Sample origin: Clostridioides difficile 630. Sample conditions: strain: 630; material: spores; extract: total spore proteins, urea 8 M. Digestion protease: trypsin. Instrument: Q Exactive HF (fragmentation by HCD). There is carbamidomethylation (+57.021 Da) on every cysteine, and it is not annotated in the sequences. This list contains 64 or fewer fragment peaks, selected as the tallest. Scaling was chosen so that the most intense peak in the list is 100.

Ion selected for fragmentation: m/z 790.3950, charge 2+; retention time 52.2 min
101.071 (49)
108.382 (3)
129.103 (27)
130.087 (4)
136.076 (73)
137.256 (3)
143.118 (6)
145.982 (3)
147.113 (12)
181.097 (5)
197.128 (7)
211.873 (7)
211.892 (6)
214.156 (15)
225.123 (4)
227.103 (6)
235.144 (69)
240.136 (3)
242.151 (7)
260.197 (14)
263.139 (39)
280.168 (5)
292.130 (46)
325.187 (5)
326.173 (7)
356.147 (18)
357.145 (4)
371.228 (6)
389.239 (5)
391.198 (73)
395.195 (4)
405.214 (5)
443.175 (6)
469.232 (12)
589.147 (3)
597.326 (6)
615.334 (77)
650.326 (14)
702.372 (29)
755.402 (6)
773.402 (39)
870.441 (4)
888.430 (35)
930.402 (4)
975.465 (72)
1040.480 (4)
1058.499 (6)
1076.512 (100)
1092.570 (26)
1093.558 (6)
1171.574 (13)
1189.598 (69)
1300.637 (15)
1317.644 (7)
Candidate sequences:
- VYQLTSDASPEELK 0.99
Mods: none | Chemical formula: C69H110N16O26 | Calculated mass: 1578.7777 Da | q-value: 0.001 | Species: Clostridioides difficile | Neutral mass: 1578.775 Da | Termini: one end was not made by the enzyme
Assignments: 101.07 = imm. Q, 129.10 = y_1-H2O, 130.09 = y_1-NH3, 136.08 = imm. Y, 147.11 = y_1, 214.16 = int. QL-CO, 227.10 = int. PE, 235.14 = a_2, 242.15 = int. QL, 260.20 = y_2, 263.14 = b_2, 292.13 = int. YQ, 356.15 = int. PEE, 371.23 = y_3-H2O, 389.24 = y_3, 391.20 = b_3, 405.21 = int. YQL, 443.18 = int. SPEE, 469.23 = int. PEEL, 597.33 = y_5-H2O, 615.33 = y_5, 650.33 = y_12-H2O++, 702.37 = y_6, 755.40 = y_7-H2O, 773.40 = y_7, 888.43 = y_8, 975.47 = y_9, 1058.50 = y_10-H2O, 1076.51 = y_10, 1171.57 = y_11-H2O, 1189.60 = y_11, 1300.64 = y_12-NH3, 1317.64 = y_12